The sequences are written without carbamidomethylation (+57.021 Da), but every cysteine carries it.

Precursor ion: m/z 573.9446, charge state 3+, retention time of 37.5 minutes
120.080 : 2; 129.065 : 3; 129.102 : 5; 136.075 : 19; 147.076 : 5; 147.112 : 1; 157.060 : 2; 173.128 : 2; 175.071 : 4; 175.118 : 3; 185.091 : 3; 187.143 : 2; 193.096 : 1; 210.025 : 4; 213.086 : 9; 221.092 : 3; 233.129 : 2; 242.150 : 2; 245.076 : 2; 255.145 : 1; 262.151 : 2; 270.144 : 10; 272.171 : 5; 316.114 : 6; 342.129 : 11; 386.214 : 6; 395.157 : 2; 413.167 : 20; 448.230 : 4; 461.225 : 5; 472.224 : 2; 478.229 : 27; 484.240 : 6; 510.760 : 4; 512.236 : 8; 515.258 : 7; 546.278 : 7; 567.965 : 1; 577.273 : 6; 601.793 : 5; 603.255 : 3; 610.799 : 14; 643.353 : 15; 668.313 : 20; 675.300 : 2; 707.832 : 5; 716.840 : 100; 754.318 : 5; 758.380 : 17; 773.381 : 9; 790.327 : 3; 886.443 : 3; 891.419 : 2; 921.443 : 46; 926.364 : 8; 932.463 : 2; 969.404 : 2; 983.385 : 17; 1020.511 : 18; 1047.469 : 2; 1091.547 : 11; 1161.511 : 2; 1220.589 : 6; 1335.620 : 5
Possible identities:
* SSLPDEAVYDKENPR (99%)
Mods: none
Theoretical neutral mass: 1718.8111 Da
Error: +0.5 ppm
Residues the ladder does not order: none
Fragment matches:
120.080 : 2 <none>; 129.065 : 3 <none>; 129.102 : 5 <none>; 136.075 : 19 <Y immonium>; 147.076 : 5 <a2>; 147.112 : 1 <none>; 157.060 : 2 <b2-H2O>; 173.128 : 2 <none>; 175.071 : 4 <b2>; 175.118 : 3 <y1>; 185.091 : 3 <int. PD-CO>; 187.143 : 2 <none>; 193.096 : 1 <none>; 210.025 : 4 <none>; 213.086 : 9 <int. PD>; 221.092 : 3 <none>; 233.129 : 2 <none>; 242.150 : 2 <none>; 245.076 : 2 <int. DE>; 255.145 : 1 <y2-NH3>; 262.151 : 2 <none>; 270.144 : 10 <b3-H2O>; 272.171 : 5 <y2>; 316.114 : 6 <int. DEA>; 342.129 : 11 <int. PDE>; 386.214 : 6 <y3>; 395.157 : 2 <none>; 413.167 : 20 <int. PDEA>; 448.230 : 4 <none>; 461.225 : 5 <y7++>; 472.224 : 2 <none>; 478.229 : 27 <y12+++>; 484.240 : 6 <none>; 510.760 : 4 <y8++>; 512.236 : 8 <int. PDEAV>; 515.258 : 7 <y4>; 546.278 : 7 <y9++>; 567.965 : 1 <none>; 577.273 : 6 <none>; 601.793 : 5 <y10-H2O++>; 603.255 : 3 <none>; 610.799 : 14 <y10++>; 643.353 : 15 <y5>; 668.313 : 20 <y11++>; 675.300 : 2 <int. PDEAVY>; 707.832 : 5 <y12-H2O++>; 716.840 : 100 <y12++>; 754.318 : 5 <none>; 758.380 : 17 <y6>; 773.381 : 9 <y13++>; 790.327 : 3 <none>; 886.443 : 3 <none>; 891.419 : 2 <none>; 921.443 : 46 <y7>; 926.364 : 8 <none>; 932.463 : 2 <none>; 969.404 : 2 <none>; 983.385 : 17 <none>; 1020.511 : 18 <y8>; 1047.469 : 2 <none>; 1091.547 : 11 <y9>; 1161.511 : 2 <none>; 1220.589 : 6 <y10>; 1335.620 : 5 <y11>

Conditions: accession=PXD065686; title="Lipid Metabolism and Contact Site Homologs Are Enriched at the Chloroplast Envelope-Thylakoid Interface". Derived from Lathyrus oleraceus. Experimental condition: material: chloroplast membrane fraction; extract: sucrose gradient membrane fraction, in-gel tryptic digest. Proteins were cut into peptides with trypsin. The mass spectrometer was Orbitrap Eclipse.